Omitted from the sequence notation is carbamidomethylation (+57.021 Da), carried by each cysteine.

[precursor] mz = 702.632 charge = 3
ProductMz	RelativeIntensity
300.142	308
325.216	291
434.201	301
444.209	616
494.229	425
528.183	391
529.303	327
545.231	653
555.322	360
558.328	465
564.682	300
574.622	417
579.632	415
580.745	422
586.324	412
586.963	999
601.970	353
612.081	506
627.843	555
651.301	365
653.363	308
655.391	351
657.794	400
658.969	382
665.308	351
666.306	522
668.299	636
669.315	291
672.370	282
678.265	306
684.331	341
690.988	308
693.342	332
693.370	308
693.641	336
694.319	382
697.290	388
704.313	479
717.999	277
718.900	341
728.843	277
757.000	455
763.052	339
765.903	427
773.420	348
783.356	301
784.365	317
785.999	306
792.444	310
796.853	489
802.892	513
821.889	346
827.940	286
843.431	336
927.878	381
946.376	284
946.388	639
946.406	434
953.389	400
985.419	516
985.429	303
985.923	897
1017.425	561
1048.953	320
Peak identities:
b8²⁺	545.231
b9²⁺	580.745
y5	668.299
y12²⁺	796.853
y14²⁺	927.878
y7	946.388
y8	1017.425
Top candidate: HNFDYFQHAYDNDTYR
Probability: 90%
Alternatives: none
Modifications: none
Explained intensity: 15%
Backbone bonds with an ion: 5 of 15
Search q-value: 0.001
Protein: Elongation factor 2 (NEF87_004973, A0ABY6HYS0)
Residues: 224-239
Species: Candidatus Lokiarchaeum

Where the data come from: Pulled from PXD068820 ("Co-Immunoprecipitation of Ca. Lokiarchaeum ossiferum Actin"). The sample is from Candidatus Lokiarchaeum ossiferum. Sample details: material: formaldehyde-crosslinked cell lysate; treatment: IgG beads (control); extract: immunoprecipitation, on-bead digest. Protease: trypsin. Instrument for these spectra: timsTOF HT.